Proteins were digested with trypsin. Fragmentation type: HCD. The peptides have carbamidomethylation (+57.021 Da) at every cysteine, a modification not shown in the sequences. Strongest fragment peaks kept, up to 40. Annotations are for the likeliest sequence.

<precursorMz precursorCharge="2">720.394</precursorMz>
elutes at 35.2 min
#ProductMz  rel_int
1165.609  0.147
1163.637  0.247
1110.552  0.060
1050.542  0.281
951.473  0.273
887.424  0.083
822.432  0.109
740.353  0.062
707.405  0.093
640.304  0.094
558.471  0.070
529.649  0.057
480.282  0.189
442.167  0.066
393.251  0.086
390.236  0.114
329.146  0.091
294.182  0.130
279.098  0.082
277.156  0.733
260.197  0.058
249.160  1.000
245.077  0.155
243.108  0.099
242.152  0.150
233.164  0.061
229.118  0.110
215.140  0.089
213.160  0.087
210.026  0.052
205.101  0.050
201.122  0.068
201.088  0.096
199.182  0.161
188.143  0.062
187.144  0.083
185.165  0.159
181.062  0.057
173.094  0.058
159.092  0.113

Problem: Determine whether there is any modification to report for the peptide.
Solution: No.

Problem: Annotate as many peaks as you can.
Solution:
294.182  y_2
393.251  y_3
480.282  y_4
707.405  y_6
822.432  y_7
951.473  y_8
1050.542  y_9
1163.637  y_10
277.156  b_2
390.236  b_3
249.160  a_2
185.165  int. IV-CO
201.122  int. IS
213.160  int. IV
229.118  int. VE
245.077  int. ED

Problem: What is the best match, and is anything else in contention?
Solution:
- IYIVEDNISVFK, 0.99

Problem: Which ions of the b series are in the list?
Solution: b2 and b3.

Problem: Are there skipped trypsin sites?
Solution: Missed sites: 0.